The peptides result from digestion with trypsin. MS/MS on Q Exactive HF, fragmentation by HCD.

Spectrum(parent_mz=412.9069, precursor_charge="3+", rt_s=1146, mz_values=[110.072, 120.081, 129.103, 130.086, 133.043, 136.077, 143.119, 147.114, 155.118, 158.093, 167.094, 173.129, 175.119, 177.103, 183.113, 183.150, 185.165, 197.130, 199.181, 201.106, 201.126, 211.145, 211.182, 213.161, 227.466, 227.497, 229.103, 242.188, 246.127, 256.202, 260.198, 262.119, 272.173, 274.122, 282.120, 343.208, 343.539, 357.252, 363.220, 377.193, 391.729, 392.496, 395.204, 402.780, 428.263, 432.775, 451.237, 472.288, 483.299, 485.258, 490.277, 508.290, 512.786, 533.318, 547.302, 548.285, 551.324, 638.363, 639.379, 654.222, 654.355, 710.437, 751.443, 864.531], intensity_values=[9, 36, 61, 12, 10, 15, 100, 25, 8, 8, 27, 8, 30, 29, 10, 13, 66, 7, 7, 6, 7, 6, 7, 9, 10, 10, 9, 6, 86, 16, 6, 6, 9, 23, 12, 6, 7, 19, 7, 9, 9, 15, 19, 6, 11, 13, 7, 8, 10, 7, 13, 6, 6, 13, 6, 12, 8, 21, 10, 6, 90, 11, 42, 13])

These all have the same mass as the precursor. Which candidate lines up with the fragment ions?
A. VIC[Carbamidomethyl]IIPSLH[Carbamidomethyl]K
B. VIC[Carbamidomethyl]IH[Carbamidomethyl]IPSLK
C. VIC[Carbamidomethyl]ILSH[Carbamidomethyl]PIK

VIC[Carbamidomethyl]ILSH[Carbamidomethyl]PIK, labeled C.

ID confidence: 0.90
Annotation:
110.07  immonium H
129.10  y1-H2O
130.09  y1-NH3
133.04  immonium C(cam)
147.11  y1
185.17  a2
213.16  b2
242.19  y2-H2O
260.20  y2
357.25  y3
377.19  int. LSH[Carbamidomethyl]-H2O
395.20  int. LSH[Carbamidomethyl]
432.78  y7^2
508.29  int. ILSH[Carbamidomethyl]
512.79  y8^2
533.32  y4-H2O
551.32  y4
638.36  y5
751.44  y6
864.53  y7